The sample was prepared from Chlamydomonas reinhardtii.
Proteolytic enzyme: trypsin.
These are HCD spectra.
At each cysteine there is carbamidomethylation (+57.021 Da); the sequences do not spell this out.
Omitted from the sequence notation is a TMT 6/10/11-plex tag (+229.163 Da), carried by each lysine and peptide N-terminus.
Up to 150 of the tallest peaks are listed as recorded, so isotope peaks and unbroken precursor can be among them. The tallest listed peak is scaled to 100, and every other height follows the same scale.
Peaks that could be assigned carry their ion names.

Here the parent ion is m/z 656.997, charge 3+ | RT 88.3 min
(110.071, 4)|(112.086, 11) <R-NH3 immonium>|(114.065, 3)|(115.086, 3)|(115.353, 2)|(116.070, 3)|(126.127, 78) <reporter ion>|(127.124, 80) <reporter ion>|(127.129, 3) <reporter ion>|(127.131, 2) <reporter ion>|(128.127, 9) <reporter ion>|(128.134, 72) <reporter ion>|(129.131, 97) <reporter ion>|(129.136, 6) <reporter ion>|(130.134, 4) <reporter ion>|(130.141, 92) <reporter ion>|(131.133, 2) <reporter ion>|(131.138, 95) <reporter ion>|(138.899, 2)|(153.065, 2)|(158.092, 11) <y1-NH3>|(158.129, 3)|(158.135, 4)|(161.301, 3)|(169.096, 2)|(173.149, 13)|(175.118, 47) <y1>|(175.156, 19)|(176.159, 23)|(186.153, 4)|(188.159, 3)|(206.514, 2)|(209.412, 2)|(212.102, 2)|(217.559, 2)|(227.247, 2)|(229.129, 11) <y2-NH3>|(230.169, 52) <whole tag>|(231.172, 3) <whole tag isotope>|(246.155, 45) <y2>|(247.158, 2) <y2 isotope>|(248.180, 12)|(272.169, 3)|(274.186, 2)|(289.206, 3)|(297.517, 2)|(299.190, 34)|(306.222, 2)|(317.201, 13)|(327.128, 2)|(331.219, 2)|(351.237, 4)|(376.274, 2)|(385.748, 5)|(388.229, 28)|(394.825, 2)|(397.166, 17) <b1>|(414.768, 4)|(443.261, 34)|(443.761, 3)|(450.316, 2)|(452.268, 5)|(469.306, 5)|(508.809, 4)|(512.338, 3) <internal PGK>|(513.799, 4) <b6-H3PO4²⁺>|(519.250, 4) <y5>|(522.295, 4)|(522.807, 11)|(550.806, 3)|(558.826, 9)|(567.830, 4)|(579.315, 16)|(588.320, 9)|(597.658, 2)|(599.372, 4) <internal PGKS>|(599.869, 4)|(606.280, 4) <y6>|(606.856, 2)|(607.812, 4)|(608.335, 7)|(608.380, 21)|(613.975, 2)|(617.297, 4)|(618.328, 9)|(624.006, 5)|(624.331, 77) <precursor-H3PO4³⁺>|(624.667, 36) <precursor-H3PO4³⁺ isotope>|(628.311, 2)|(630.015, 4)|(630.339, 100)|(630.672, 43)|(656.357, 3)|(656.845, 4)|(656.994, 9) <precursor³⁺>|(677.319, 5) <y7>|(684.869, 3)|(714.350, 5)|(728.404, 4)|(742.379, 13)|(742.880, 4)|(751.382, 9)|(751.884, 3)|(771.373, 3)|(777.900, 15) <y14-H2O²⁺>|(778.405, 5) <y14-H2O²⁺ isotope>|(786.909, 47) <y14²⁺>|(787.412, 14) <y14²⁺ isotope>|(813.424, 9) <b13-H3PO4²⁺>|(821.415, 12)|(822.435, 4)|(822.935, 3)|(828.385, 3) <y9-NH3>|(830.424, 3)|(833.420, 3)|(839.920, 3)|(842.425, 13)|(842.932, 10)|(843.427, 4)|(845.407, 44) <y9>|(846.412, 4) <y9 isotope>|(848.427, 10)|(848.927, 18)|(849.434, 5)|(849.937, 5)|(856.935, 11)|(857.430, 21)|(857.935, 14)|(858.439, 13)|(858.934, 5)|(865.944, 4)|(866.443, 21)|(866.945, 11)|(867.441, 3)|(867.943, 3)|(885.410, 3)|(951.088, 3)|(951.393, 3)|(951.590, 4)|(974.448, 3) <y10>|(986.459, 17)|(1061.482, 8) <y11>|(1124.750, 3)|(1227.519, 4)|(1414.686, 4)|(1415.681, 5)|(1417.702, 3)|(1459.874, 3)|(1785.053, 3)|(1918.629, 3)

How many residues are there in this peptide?
A total of 15 residues.

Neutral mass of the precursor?
1967.969 Da, calculated as (m/z − 1.00728) × 3.

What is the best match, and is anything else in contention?
S(+79.97)PGKSEPAASSGEAR
Reliability: strong
Runners-up: SPGKS(+79.97)EPAASSGEAR [very weak]
Localization is not certain.

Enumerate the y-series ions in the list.
y1, y2, y5, y6, y7, y9, y10, y11 and y14.

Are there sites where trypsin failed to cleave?
It contains 1, located after K4.

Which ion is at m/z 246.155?
That peak, m/z 246.155, is y2: the last 2 residues (AR), charge 1+.